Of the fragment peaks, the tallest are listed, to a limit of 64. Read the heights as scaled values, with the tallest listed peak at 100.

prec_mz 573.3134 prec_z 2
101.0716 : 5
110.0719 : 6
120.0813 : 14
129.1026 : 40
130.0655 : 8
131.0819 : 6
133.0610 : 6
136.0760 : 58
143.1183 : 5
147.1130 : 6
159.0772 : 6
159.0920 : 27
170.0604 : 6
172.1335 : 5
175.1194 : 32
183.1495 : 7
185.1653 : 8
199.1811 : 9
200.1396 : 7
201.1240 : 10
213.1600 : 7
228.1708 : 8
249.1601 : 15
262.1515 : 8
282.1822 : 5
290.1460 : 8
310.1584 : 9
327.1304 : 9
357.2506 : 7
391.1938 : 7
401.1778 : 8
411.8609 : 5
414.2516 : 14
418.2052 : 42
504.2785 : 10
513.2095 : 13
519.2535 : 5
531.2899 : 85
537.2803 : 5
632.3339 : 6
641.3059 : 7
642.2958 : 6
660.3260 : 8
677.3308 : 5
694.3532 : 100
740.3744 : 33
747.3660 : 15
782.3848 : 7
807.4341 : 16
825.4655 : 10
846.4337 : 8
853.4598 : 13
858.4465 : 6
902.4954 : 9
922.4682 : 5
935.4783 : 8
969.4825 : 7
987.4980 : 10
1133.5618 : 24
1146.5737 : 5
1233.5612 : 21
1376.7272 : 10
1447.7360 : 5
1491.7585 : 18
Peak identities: 175.1194 (y1 +R), 391.1938 (y3 +SE), 519.2535 (y5 +AG), 632.3339 (y6 +L), 747.3660 (y7 +D), 846.4337 (y8 +V), 282.1822 (b3-H2O)
Putative peptide: VSLVDLAGSER [90%]
Modifications: none
Precursor mass error: +3.0 ppm
Matched intensity: 9%
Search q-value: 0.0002
Protein's organism: Trypanosoma brucei
Measured neutral mass: 1144.612 Da
Order not shown by the fragments: V1-L3, A7-G8, S9-E10

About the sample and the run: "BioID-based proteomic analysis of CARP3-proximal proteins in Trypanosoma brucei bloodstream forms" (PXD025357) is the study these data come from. The sample comes from Trypanosoma brucei. BioID streptavidin enrichment; short SDS-PAGE single band, reduction, alkylation, in-gel trypsin digest; nanoLC C18 108 min gradient on Q Exactive, positive mode, top-12 data-dependent HCD. Sample details: material: cells; time: bloodstream form. The proteins had been digested by trypsin. MS used: Q Exactive. Charge deconvolution was applied to those fragments whose charge was readable.